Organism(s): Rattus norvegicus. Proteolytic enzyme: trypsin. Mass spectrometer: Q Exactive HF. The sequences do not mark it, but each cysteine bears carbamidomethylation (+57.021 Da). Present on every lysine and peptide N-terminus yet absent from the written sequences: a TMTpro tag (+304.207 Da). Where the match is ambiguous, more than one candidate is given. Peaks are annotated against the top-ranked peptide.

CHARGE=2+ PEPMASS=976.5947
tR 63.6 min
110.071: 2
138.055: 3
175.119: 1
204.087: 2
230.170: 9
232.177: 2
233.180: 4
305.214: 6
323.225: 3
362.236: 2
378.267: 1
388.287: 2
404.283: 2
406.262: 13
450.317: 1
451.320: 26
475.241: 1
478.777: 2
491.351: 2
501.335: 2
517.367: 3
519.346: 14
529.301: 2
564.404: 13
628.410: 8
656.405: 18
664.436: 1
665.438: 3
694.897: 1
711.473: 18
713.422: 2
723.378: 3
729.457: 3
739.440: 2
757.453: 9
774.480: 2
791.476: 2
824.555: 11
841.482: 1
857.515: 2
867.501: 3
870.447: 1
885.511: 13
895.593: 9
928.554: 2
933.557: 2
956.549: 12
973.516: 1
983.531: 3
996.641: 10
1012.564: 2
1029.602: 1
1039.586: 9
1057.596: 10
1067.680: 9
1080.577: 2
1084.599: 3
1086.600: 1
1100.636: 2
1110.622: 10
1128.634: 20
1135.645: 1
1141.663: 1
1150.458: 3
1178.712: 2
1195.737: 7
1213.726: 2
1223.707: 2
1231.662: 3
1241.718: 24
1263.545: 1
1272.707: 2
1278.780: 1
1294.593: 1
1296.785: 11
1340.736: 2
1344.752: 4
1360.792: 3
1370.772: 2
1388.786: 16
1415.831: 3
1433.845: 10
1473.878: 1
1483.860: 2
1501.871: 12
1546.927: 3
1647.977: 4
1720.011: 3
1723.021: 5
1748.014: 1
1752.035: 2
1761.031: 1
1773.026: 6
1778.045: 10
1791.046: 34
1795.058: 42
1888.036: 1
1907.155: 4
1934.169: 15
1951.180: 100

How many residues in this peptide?
12 residues in total.

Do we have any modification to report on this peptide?
No, there is none to report.

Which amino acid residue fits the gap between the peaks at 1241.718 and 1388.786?
Spacing 147.068 -> phenylalanine (F), residue mass 147.068.

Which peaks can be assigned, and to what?
110.071 imm H | 305.214 cleaved tag | 378.267 a1 | 406.262 b1 | 451.320 y1 | 478.777 b6 2+ | 491.351 a2 | 501.335 b2-H2O | 519.346 b2 | 529.301 b7 2+ | 564.404 y2 | 628.410 a3 | 656.405 b3 | 694.897 b10 2+ | 711.473 y3 | 729.457 a4 | 739.440 b4-H2O | 757.453 b4 | 824.555 y4 | 857.515 a5 | 867.501 b5-H2O | 885.511 b5 | 895.593 y5 | 928.554 a6 | 956.549 b6 | 996.641 y6 | 1029.602 a7 | 1039.586 b7-H2O | 1057.596 b7 | 1067.680 y7 | 1100.636 a8 | 1110.622 b8-H2O | 1128.634 b8 | 1178.712 y8-NH3 | 1195.737 y8 | 1213.726 a9 | 1223.707 b9-H2O | 1241.718 b9 | 1278.780 y9-H2O | 1296.785 y9 | 1360.792 a10 | 1370.772 b10-H2O | 1388.786 b10 | 1415.831 y10-H2O | 1433.845 y10 | 1473.878 a11 | 1483.860 b11-H2O | 1501.871 b11 | 1546.927 y11

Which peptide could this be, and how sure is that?
TLHTQATALFIK - firm, 99%

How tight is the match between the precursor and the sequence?
The error is -0.2 ppm, given a calculated m/z of 976.5949.

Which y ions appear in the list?
y1, y2, y3, y4, y5, y6, y7, y8, y9, y10 and y11.